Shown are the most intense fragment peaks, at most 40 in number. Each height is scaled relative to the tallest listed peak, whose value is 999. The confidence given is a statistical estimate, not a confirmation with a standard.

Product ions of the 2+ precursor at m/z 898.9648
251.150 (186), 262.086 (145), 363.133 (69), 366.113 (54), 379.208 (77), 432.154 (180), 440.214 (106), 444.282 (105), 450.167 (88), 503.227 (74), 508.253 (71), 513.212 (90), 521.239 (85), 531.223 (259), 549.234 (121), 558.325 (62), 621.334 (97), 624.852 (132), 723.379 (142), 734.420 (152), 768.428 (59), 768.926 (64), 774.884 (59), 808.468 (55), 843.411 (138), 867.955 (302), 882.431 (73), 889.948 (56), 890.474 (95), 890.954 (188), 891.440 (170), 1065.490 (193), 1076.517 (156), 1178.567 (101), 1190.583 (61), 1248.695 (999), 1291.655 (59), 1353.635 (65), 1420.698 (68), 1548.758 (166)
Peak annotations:
y4 444.282
y5 558.325
y7 808.468
y11 1248.695
y11^2+ 624.852
y14^2+ 768.428
b2 262.086
b3 363.133
b4 450.167
b5 549.234
b4-H2O 432.154
b5-H2O 531.223
a5 521.239
internal LH 251.150
y14^2+ isotope 768.926
First choice: TC[+57.0215]TSVPETLHLNPSLK (0.90)
Mods: carbamidomethylation on C2 | Molecular formula: C77H129N21O26S | Mass error: +0.7 ppm | Explained intensity: 48% | Bonds covered: 7 of 15 | Observed mass: 1795.915 Da | Residues the ladder does not order: T1-C2, P6-L9, H10-L11, P13-K16

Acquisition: Conditions of this sample: run type: standard. Fragmentation used: HCD. No biological sample was used; the peptides were synthesised.